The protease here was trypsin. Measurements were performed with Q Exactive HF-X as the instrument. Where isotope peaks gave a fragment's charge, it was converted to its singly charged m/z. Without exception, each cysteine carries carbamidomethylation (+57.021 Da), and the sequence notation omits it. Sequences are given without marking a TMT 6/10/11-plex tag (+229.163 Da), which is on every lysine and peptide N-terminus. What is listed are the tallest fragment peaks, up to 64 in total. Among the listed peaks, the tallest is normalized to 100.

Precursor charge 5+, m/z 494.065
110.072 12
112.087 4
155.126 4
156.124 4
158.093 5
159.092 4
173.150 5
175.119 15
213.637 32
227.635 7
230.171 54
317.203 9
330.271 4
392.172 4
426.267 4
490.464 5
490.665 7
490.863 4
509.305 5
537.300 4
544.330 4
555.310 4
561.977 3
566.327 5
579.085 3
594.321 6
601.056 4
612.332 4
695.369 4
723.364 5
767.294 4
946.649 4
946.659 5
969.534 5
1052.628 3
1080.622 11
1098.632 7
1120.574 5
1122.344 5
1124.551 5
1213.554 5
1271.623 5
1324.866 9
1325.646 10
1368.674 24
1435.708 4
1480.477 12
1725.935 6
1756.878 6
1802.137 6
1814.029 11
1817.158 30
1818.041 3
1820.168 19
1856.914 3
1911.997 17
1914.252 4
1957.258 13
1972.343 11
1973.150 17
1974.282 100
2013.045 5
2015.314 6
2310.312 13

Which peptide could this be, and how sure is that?
SHTGEKPFKCSQCGR
Conf.: very strong, 99%

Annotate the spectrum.
175.119 y1, 392.172 y3, 767.294 y6, 1124.551 y7, 1271.623 y8, 1368.674 y9, 1725.935 y10, 1911.997 y12, 2013.045 y13, 317.203 b1, 227.635 b2^2, 555.310 b3, 612.332 b4, 1098.632 b6, 158.093 y1-17, 537.300 b3-18, 594.321 b4-18, 723.364 b5-18, 1080.622 b6-18, 426.267 a2, 490.464 p-18^5, 490.665 p-17^5, 544.330 internal GEK, 110.072 imm H, 112.087 imm R-17, 230.171 whole tag, 490.863 p-17^5 13C

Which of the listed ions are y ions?
y1, y3, y6, y7, y8, y9, y10, y12 and y13.

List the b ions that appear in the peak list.
b1, b2, b3, b4 and b6.

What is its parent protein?
Zinc finger protein 236 (ZNF236, Q9UL36), residues 678 to 692.